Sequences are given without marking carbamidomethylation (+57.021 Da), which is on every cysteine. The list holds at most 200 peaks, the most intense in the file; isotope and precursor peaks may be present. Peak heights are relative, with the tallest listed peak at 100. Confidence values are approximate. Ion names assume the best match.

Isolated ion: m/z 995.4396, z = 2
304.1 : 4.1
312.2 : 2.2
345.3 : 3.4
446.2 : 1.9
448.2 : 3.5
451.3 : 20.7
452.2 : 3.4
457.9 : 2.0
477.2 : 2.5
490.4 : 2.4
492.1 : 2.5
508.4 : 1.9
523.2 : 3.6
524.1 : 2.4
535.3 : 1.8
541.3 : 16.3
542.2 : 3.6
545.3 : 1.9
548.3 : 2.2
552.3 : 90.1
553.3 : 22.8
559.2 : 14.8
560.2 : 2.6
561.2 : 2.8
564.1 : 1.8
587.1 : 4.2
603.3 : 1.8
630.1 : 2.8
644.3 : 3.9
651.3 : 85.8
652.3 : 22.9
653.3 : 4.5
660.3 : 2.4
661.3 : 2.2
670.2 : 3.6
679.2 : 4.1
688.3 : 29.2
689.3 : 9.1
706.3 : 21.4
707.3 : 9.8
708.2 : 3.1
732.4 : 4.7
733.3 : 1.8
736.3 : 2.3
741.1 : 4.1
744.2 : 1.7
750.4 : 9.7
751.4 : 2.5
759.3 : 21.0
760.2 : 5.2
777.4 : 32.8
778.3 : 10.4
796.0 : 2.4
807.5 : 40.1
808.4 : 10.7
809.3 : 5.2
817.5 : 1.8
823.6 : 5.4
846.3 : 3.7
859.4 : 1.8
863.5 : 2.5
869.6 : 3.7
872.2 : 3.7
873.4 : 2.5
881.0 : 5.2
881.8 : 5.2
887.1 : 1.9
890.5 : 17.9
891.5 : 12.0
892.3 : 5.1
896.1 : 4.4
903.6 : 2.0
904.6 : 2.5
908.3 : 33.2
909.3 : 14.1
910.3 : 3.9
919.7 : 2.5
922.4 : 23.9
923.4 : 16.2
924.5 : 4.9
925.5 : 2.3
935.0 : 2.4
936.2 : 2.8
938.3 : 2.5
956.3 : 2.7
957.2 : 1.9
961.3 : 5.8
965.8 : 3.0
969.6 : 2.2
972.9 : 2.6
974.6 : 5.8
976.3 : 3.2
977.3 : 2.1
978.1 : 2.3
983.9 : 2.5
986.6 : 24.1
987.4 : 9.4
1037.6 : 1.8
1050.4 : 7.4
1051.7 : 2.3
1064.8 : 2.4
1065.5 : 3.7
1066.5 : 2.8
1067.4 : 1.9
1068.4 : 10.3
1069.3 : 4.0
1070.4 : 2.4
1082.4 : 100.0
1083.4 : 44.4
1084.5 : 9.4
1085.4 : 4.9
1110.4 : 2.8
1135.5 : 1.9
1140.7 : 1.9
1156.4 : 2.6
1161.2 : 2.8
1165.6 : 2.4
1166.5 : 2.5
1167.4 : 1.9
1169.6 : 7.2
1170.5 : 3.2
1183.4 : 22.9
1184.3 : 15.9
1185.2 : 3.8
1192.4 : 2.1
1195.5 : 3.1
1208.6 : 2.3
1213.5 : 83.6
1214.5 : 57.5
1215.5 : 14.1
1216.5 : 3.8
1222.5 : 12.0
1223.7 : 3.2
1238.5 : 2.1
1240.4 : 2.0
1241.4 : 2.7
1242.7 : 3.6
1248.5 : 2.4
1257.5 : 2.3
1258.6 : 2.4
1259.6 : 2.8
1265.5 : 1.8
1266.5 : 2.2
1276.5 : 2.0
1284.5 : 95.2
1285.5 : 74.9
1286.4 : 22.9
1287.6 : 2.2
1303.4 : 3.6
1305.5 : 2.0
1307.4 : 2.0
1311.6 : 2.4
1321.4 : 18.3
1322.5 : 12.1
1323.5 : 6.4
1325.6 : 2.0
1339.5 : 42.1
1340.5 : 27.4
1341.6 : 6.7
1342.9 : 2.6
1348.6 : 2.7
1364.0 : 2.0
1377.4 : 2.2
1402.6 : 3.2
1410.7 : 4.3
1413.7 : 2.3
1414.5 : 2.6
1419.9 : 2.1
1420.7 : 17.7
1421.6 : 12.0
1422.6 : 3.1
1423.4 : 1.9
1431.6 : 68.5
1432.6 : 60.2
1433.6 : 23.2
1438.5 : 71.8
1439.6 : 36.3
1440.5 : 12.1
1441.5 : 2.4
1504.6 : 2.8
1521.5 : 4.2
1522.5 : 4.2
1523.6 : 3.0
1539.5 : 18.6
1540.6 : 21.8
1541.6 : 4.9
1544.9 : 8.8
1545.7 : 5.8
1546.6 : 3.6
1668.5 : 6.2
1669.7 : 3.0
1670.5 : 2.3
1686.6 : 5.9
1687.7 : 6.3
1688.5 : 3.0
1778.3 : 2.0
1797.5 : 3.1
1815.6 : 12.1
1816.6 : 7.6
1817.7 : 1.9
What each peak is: 304.1: y_2+ +ER; 451.3: y_3+ +F; 552.3: y_4+ +T; 651.3: y_5+ +V; 750.4: y_6+ +V; 807.5: y_7+ +G; 922.4: y_8+ +D; 1082.4: y_9+ +C; 1213.5: y_10+ +M; 1284.5: y_11+ +A; 1431.6: y_12+ +F; 559.2: b_6+; 706.3: b_7+ +F; 777.4: b_8+ +A; 908.3: b_9+ +M; 1068.4: b_10+ +C; 1183.4: b_11+ +D; 1339.5: b_13+ +GV; 1438.5: b_14+ +V; 1539.5: b_15+ +T; 1686.6: b_16+ +F; 1815.6: b_17+ +E; 732.4: y_6-H2O+; 1065.5: y_9-NH3+; 1195.5: y_10-H2O+; 1413.7: y_12-H2O+; 1414.5: y_12-NH3+; 541.3: b_6-H2O+; 688.3: b_7-H2O+; 759.3: b_8-H2O+; 1050.4: b_10-H2O+; 1222.5: b_12-H2O+; 1321.4: b_13-H2O+; 1521.5: b_15-H2O+; 986.6: prec-H2O++; 452.2: y_3+ 13C; 542.2: b_6-H2O+ 13C; 553.3: y_4+ 13C; 560.2: b_6+ 13C; 652.3: y_5+ 13C; 689.3: b_7-H2O+ 13C; 707.3: b_7+ 13C; 751.4: y_6+ 13C; 760.2: b_8-H2O+ 13C; 778.3: b_8+ 13C; 808.4: y_7+ 13C; 909.3: b_9+ 13C; 923.4: y_8+ 13C; 1066.5: y_9-NH3+ 13C; 1069.3: b_10+ 13C; 1083.4: y_9+ 13C; 1184.3: b_11+ 13C; 1214.5: y_10+ 13C; 1285.5: y_11+ 13C; 1322.5: b_13-H2O+ 13C; 1340.5: b_13+ 13C; 1432.6: y_12+ 13C; 1439.6: b_14+ 13C; 1522.5: b_15-H2O+ 13C; 1540.6: b_15+ 13C; 1687.7: b_16+ 13C; 1816.6: b_17+ 13C
Proposed sequence: GGDDTLFAMCDGVVTFER
Conf.: 99%
Alternatives: none close
Backbone bonds with an ion: 12 of 17 | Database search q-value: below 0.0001 | Protein match: Large ribosomal subunit protein bL27 (rpmA, A0A0U3FZ35) | Residues: 62-79 | Protein's organism: Eubacterium limosum

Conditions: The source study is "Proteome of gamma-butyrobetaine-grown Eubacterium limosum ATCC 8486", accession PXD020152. This sample is of Eubacterium limosum origin. Sample details: strain: ATCC 8486; genome: CP019962.1; material: cells; treatment: gamma-butyrobetaine as growth substrate; dose: 50 mM; medium: defined anaerobic low salt medium. Proteolysis: trypsin. The spectra were recorded on Orbitrap Fusion. Fragments were measured at unit resolution, so match them within 0.5 m/z.